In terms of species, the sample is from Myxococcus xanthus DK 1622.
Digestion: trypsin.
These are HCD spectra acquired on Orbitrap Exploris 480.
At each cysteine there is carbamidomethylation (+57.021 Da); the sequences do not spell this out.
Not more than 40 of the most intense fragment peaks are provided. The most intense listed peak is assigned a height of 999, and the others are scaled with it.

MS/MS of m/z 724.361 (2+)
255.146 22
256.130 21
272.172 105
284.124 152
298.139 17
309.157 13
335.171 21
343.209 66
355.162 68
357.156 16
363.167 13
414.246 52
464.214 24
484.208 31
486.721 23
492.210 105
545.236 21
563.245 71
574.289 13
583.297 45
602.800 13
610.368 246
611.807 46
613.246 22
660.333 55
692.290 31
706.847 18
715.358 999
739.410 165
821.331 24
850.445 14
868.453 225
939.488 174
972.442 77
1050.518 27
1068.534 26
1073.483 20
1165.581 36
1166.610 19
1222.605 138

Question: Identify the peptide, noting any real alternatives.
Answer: QPGPEAEEPVAAPR
ID confidence: confident
Also possible: none

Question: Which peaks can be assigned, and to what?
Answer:
255.146  a(3)+
272.172  y(2)+
284.124  internal GPE
298.139  internal PEA
343.209  y(3)+
355.162  internal GPEA
363.167  b(4)-NH3+
414.246  y(4)+
492.210  b(5)-NH3+
563.245  b(6)-NH3+
574.289  y(11)-H2O++
583.297  y(11)++
602.800  y(12)-H2O++
610.368  y(6)+
611.807  y(12)++
660.333  y(13)++
692.290  b(7)-NH3+
715.358  parent-H2O++
739.410  y(7)+
821.331  b(8)-NH3+
850.445  y(8)-H2O+
868.453  y(8)+
939.488  y(9)+
1050.518  y(10)-H2O+
1068.534  y(10)+
1165.581  y(11)+
1222.605  y(12)+

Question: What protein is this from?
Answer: DEAD/DEAH box helicase (MXAN_4864, Q1D2V0), residues 231 to 244.

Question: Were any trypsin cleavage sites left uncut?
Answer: None were missed.